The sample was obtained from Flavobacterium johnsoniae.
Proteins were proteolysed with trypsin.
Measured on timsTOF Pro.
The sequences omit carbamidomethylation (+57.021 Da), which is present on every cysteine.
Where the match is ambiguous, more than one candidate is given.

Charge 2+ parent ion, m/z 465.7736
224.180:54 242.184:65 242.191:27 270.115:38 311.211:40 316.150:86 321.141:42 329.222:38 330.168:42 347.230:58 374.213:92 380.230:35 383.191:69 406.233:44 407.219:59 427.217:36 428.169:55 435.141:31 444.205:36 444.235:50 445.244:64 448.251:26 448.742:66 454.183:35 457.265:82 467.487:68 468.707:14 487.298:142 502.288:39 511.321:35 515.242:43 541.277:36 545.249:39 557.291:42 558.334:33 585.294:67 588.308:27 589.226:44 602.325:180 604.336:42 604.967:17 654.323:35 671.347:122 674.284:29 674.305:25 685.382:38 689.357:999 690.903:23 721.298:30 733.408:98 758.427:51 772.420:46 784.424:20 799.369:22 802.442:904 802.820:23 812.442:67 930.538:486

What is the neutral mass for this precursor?
929.533 Da, found by subtracting 1.00728 from the m/z and multiplying the difference by 2.

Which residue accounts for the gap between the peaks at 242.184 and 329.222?
Subtraction gives 87.038, which matches the residue mass of serine (S) (87.032).

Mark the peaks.
b2 242.184
b3-H2O 311.211
int LSD 316.150
b3 329.222
y3 374.213
b4-NH3 427.217
int SDIQ 444.205
precursor-NH3 2+ 457.265
y4 487.298
y5-NH3 585.294
y5 602.325
y6-H2O 671.347
b6 685.382
y6 689.357
y7-H2O 784.424
y7 802.442
precursor 930.538

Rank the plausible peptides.
KLSDIQAR 99%

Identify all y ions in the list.
y3, y4, y5, y6 and y7.

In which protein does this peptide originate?
DNA gyrase subunit A (gyrA, A0A1J7BSC7), residues 412 to 419.

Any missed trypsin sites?
1, C-terminal to K1.